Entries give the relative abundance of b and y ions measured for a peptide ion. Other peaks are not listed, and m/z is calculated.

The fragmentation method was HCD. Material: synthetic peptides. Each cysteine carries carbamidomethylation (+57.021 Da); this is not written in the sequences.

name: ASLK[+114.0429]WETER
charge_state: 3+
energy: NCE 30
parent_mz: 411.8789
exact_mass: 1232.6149
peaks:
- [720.331, 1.00, "y5"]
- [405.209, 0.94, "y3"]
- [534.252, 0.81, "y4"]
- [175.119, 0.32, "y1"]
- [159.076, 0.19, "b2"]
- [481.738, 0.19, "y6^2"]
- [304.162, 0.15, "y2"]
- [514.298, 0.11, "b4"]
- [962.469, 0.11, "y6"]
- [538.280, 0.07, "y7^2"]
- [203.108, 0.05, "y3^2"]
- [700.378, 0.05, "b5"]
- [257.653, 0.02, "b4^2"]
- [360.669, 0.02, "y5^2"]
- [530.259, 0.02, "b8^2"]
- [581.796, 0.02, "y8^2"]

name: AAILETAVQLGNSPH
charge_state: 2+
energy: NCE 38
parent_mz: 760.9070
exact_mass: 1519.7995
peaks:
- [253.130, 1.00, "y2"]
- [256.166, 0.75, "b3"]
- [156.077, 0.57, "y1"]
- [511.226, 0.31, "y5"]
- [624.310, 0.20, "y6"]
- [340.162, 0.18, "y3"]
- [143.081, 0.13, "b2"]
- [454.204, 0.09, "y4"]
- [851.437, 0.08, "y8"]
- [369.250, 0.07, "b4"]
- [1023.522, 0.06, "y10"]
- [752.369, 0.05, "y7"]
- [922.474, 0.05, "y9"]
- [1152.564, 0.04, "y11"]
- [599.340, 0.03, "b6"]
- [498.292, 0.02, "b5"]
- [670.377, 0.02, "b7"]
- [1265.648, 0.02, "y12"]

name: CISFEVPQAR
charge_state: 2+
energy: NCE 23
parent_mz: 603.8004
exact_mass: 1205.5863
peaks:
- [933.479, 1.00, "y8"]
- [471.267, 0.45, "y4"]
- [274.122, 0.41, "b2"]
- [699.378, 0.21, "y6"]
- [846.447, 0.20, "y7"]
- [570.336, 0.16, "y5"]
- [361.154, 0.13, "b3"]
- [736.333, 0.09, "b6"]
- [637.265, 0.08, "b5"]
- [175.119, 0.02, "y1"]
- [508.222, 0.02, "b4"]

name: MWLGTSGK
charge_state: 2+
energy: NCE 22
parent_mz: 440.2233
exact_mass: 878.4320
peaks:
- [562.320, 1.00, "y6"]
- [318.127, 0.51, "b2"]
- [748.399, 0.42, "y7"]
- [449.235, 0.32, "y5"]
- [431.211, 0.08, "b3"]
- [374.703, 0.04, "y7^2"]
- [291.166, 0.02, "y3"]
- [392.214, 0.02, "y4"]

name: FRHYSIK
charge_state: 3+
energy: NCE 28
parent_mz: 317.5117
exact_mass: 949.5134
peaks:
- [441.236, 1.00, "b3"]
- [147.113, 0.60, "y1"]
- [304.177, 0.60, "b2"]
- [346.169, 0.56, "b5^2"]
- [347.229, 0.40, "y3"]
- [691.331, 0.31, "b5"]
- [221.121, 0.22, "b3^2"]
- [260.197, 0.19, "y2"]
- [510.292, 0.19, "y4"]
- [302.653, 0.16, "b4^2"]
- [604.299, 0.14, "b4"]
- [324.179, 0.04, "y5^2"]
- [402.230, 0.04, "y6^2"]
- [647.351, 0.03, "y5"]
- [255.650, 0.02, "y4^2"]

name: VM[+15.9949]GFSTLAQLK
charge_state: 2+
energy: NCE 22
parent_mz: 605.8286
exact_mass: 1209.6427
peaks:
- [964.546, 1.00, "y9"]
- [247.111, 0.35, "b2"]
- [556.294, 0.34, "y10^2"]
- [760.456, 0.30, "y7"]
- [451.201, 0.13, "b4"]
- [459.293, 0.09, "y4"]
- [673.424, 0.09, "y6"]
- [304.133, 0.08, "b3"]
- [907.525, 0.08, "y8"]
- [260.197, 0.05, "y2"]
- [388.255, 0.05, "y3"]
- [572.377, 0.05, "y5"]
- [147.113, 0.04, "y1"]
- [951.460, 0.03, "b9"]
- [1064.544, 0.03, "b10"]
- [1111.582, 0.03, "y10"]
- [752.365, 0.02, "b7"]
- [823.402, 0.02, "b8"]
- [538.233, 0.01, "b5"]

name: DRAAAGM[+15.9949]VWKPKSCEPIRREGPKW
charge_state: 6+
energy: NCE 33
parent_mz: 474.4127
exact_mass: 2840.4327
peaks:
- [414.210, 1.00, "b4"]
- [542.268, 0.86, "b6"]
- [580.638, 0.62, "y14^3"]
- [870.454, 0.59, "y14^2"]
- [343.172, 0.46, "b3"]
- [623.337, 0.35, "y15^3"]
- [757.880, 0.34, "y12^2"]
- [485.247, 0.30, "b5"]
- [272.135, 0.24, "b2"]
- [569.828, 0.19, "y9^2"]
- [685.363, 0.18, "y16^3"]
- [205.097, 0.17, "y1"]
- [380.221, 0.16, "y9^3"]
- [718.386, 0.14, "y17^3"]
- [821.928, 0.13, "y13^2"]
- [505.589, 0.09, "y12^3"]
- [548.288, 0.09, "y13^3"]
- [689.304, 0.09, "b7"]
- [714.364, 0.07, "y11^2"]
- [345.155, 0.06, "b7^2"]
- [271.638, 0.05, "b6^2"]
- [472.247, 0.04, "b13^3"]
- [934.502, 0.04, "y15^2"]
- [243.127, 0.03, "b5^2"]
- [487.266, 0.03, "y4"]
- [634.349, 0.03, "y10^2"]
- [207.608, 0.02, "b4^2"]
- [476.579, 0.02, "y11^3"]
- [786.405, 0.02, "y19^3"]
- [333.192, 0.01, "y2"]
- [443.236, 0.01, "b12^3"]
- [464.759, 0.01, "y7^2"]
- [1027.541, 0.01, "y16^2"]

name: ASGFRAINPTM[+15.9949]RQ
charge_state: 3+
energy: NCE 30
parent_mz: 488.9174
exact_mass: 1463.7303
peaks:
- [653.838, 1.00, "y11^2"]
- [648.313, 0.66, "y5"]
- [324.660, 0.62, "y5^2"]
- [697.354, 0.60, "y12^2"]
- [817.432, 0.42, "b8"]
- [159.076, 0.30, "b2"]
- [147.076, 0.27, "y1"]
- [703.389, 0.25, "b7"]
- [450.213, 0.23, "y3"]
- [551.261, 0.23, "y4"]
- [590.305, 0.22, "b6"]
- [625.327, 0.11, "y10^2"]
- [762.356, 0.10, "y6"]
- [519.267, 0.09, "b5"]
- [303.178, 0.06, "y2"]
- [409.219, 0.04, "b8^2"]
- [551.793, 0.03, "y9^2"]
- [295.656, 0.02, "b6^2"]
- [381.682, 0.02, "y6^2"]

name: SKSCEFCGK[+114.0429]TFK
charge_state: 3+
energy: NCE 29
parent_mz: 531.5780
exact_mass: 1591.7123
peaks:
- [694.388, 1.00, "y5"]
- [854.419, 0.60, "y6"]
- [592.240, 0.58, "b5"]
- [739.308, 0.32, "b6"]
- [637.367, 0.29, "y4"]
- [395.229, 0.28, "y3"]
- [147.113, 0.27, "y1"]
- [216.134, 0.25, "b2"]
- [427.713, 0.18, "y6^2"]
- [294.181, 0.16, "y2"]
- [689.300, 0.16, "y10^2"]
- [1001.487, 0.15, "y7"]
- [645.784, 0.14, "y9^2"]
- [463.197, 0.10, "b4"]
- [501.247, 0.10, "y7^2"]
- [296.623, 0.08, "b5^2"]
- [1130.530, 0.08, "y8"]
- [319.187, 0.05, "y4^2"]
- [347.698, 0.05, "y5^2"]
- [370.158, 0.05, "b6^2"]
- [899.339, 0.05, "b7"]
- [303.166, 0.04, "b3"]
- [753.347, 0.04, "y11^2"]
- [450.173, 0.02, "b7^2"]
- [650.276, 0.02, "b10^2"]

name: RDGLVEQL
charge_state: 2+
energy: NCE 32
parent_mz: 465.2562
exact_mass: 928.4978
peaks:
- [541.309, 1.00, "b5"]
- [670.352, 0.87, "b6"]
- [442.241, 0.61, "b4"]
- [798.410, 0.32, "b7"]
- [132.102, 0.25, "y1"]
- [260.160, 0.05, "y2"]
- [329.157, 0.04, "b3"]
- [272.135, 0.02, "b2"]
- [335.680, 0.02, "b6^2"]
- [271.158, 0.01, "b5^2"]